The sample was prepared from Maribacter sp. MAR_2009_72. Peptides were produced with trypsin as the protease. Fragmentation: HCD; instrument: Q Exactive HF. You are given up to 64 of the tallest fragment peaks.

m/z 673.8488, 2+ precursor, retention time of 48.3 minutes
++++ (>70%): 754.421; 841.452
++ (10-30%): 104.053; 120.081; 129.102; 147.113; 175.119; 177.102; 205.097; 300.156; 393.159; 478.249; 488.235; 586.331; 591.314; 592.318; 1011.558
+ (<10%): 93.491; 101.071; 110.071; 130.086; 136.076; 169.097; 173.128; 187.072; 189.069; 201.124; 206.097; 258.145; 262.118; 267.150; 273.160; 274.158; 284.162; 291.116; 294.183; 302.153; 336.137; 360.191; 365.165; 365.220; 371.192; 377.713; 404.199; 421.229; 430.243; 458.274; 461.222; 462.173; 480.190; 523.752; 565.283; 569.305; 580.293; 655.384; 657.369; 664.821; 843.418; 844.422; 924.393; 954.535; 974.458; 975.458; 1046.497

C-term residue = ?
R, that is, arginine.

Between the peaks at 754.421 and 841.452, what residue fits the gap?
Gap 87.031: serine (S), residue mass 87.032.

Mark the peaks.
175.119 (y1 +R) | 586.331 (y5) | 657.369 (y6 +A) | 754.421 (y7 +P) | 377.713 (y7^2) | 841.452 (y8 +S) | 421.229 (y8^2) | 954.535 (y9 +I) | 1011.558 (y10 +G) | 205.097 (b2 +GF) | 336.137 (b3 +M) | 393.159 (b4 +G) | 569.305 (y5-NH3) | 488.235 (b5-H2O) | 177.102 (a2) | 365.165 (a4) | 169.097 (int PA) | 173.128 (int IS-CO) | 189.069 (int MG) | 201.124 (int IS) | 258.145 (int GIS) | 302.153 (int MGI) | 365.220 (int PAPV) | 104.053 (immonium M) | 120.081 (immonium F)

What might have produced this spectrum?
GFMGISPAPVNTR (prob. 99%)

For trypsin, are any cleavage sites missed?
No.

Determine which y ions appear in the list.
y1, y5, y6, y7, y8, y9 and y10.

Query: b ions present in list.
b2, b3 and b4.

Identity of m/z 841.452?
m/z 841.452 is labelled y8, which refers to the last 8 residues (SPAPVNTR), charge 1+.